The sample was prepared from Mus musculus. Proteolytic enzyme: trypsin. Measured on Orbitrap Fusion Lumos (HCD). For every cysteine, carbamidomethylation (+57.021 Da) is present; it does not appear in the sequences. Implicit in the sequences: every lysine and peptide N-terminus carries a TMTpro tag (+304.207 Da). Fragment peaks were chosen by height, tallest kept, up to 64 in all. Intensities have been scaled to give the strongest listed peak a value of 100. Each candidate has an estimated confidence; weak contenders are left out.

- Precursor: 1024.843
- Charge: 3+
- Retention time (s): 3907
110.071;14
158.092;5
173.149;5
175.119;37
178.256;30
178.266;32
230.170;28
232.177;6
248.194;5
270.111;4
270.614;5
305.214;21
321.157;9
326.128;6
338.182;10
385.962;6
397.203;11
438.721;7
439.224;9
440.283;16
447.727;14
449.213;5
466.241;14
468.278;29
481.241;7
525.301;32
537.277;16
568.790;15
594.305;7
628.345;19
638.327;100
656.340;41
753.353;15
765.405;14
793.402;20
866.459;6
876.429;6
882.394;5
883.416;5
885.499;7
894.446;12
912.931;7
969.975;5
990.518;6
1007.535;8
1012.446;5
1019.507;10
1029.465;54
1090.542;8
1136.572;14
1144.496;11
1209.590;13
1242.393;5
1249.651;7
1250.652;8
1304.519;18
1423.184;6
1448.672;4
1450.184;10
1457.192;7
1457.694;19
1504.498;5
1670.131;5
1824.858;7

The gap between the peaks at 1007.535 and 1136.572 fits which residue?
The peaks are 129.037 apart, matching glutamate (E) with residue mass 129.043.

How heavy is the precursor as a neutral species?
3071.507 Da, which is the difference m/z − 1.00728 multiplied by 3.

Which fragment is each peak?
y5	638.33
y8	1029.47
b3	656.34
y1	175.12
b2	525.30
b1	468.28
tag ion	305.21
b4	793.40
a3	628.35
y10	1304.52
a1	440.28
y4	537.28
y6	753.35
b7^2+	568.79
b5^2+	447.73
imm(H)	110.07
b7	1136.57
y3	466.24
a4	765.41
b15-NH3^2+	1209.59
b5	894.45
b4^2+	397.20
y9	1144.50
y2	338.18
y2-NH3	321.16
b6	1007.54
b8 iso1	1250.65
b5-H2O^2+	438.72
internal HTLE	481.24
b8	1249.65
b5-H2O	876.43
internal GMH	326.13
y1-NH3	158.09
y3-NH3	449.21
y7	882.39
y8-NH3	1012.45

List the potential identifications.
YGMHTLEISKCDFEDTAQYR (near certain, 99%)

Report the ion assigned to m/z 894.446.
m/z 894.446 represents b5, namely the first 5 residues (YGMHT), charge 1+.